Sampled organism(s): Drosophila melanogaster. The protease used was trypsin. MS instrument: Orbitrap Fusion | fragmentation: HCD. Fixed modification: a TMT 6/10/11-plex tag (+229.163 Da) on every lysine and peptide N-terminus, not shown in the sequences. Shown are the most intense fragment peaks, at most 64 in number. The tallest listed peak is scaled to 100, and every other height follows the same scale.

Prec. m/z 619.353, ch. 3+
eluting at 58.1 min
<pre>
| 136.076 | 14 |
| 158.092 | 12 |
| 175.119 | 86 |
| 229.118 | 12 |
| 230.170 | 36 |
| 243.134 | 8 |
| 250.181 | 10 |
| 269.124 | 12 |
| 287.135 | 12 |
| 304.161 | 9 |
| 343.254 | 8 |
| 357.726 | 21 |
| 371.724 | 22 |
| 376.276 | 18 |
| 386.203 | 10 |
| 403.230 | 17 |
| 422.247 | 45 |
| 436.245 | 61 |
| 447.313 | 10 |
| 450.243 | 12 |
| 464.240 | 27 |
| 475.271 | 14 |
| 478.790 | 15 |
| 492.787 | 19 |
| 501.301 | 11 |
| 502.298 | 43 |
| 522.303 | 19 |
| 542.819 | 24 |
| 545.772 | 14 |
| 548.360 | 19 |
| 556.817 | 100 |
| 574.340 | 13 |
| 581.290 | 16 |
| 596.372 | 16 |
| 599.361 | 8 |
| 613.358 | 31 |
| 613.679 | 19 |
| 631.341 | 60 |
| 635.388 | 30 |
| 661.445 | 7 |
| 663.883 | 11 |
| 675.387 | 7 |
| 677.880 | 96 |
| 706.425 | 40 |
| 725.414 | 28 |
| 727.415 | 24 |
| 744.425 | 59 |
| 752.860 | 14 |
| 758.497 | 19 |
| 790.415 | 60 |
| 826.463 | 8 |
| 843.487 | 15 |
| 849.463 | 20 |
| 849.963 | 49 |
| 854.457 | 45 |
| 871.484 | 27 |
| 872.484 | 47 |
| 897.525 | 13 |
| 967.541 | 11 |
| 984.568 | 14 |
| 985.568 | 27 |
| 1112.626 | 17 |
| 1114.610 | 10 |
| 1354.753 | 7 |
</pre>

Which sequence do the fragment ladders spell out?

In neutral form, the 3+ precursor at m/z 619.353 has a mass of 1855.037 Da.

y-ion series, C-terminus onward, starting at 19.018 (water plus a proton):
y1 175.119: +156.101 = R
y2 304.161: +129.042 = E
y3 403.230: +99.069 = V
y4 502.298: +99.068 = V
y5 631.341: +129.043 = E
y6 744.425: +113.084 = L/I
y7 872.484: +128.059 = Q
y8 985.568: +113.084 = L/I
y9 1114.610: +129.042 = E
Gap from the last y ion to MH+: 741.43 = a gap (residues unknown)

b series, read from the N-terminus, starting from a proton (1.007):
b1 343.254: +342.247 = L/I with the terminal +229.16
b 871.484: +528.230 = a gap (residues unknown)
b 984.568: +113.084 = L/I
b 1112.626: +128.058 = Q
b 1354.753: +242.127 = perhaps E + L/I (order unknown)

From b 343.254, y 1114.610 and the neutral mass: 399.19 = a gap (residues unknown)

These singly charged ions give only part of the sequence: L[399.19 Da]ELQLEVVER. L = Leu or Ile.

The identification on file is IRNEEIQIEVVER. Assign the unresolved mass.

RNE accounts for the 399.19 gap (calc. 399.187).
Whole peptide: calculated 1855.037 Da, measured 1855.037.

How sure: 0.99
Ions assigned: 158.092 y(1)-NH3+ | 175.119 y(1)+ | 229.118 internal EV | 230.170 cleaved tag | 243.134 internal EI | 250.181 b(2)++ | 287.135 y(2)-NH3+ | 304.161 y(2)+ | 343.254 b(1)+ | 371.724 b(4)++ | 386.203 y(3)-NH3+ | 403.230 y(3)+ | 436.245 b(5)++ | 492.787 b(6)++ | 502.298 y(4)+ | 556.817 b(7)++ | 596.372 b(3)-NH3+ | 613.358 b(8)++ | 613.679 precursor-NH3+++ | 631.341 y(5)+ | 677.880 b(9)++ | 725.414 b(4)-NH3+ | 727.415 b(10)++ | 744.425 y(6)+ | 843.487 a(5)+ | 854.457 b(5)-NH3+ | 871.484 b(5)+ | 872.484 y(7)+ | 967.541 b(6)-NH3+ | 984.568 b(6)+ | 985.568 y(8)+ | 1112.626 b(7)+ | 1114.610 y(9)+ | 1354.753 b(9)+